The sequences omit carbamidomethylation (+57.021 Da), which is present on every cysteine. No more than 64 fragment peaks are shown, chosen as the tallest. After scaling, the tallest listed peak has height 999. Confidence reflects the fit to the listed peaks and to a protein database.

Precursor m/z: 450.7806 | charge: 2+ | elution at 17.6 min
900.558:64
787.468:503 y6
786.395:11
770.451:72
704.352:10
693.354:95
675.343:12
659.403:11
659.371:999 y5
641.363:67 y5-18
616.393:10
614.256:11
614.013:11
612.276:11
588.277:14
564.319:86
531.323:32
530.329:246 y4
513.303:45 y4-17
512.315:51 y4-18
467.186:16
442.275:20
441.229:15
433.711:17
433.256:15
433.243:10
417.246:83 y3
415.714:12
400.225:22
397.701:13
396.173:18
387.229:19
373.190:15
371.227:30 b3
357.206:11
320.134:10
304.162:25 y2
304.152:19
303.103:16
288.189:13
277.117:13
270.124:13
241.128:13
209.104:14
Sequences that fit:
1. IKELLER - 50%
2. LKELLER - 50%
Measured neutral mass: 899.547 Da

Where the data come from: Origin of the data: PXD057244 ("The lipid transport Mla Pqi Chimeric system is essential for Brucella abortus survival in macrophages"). The biological material was derived from Brucella abortus. Recorded for this sample: material: cell lysate; extract: Strep-tag affinity pull-down of MpcA (MagStrep XT beads). The protein sample was treated with trypsin for digestion. Tandem mass spectra were obtained on timsTOF Pro.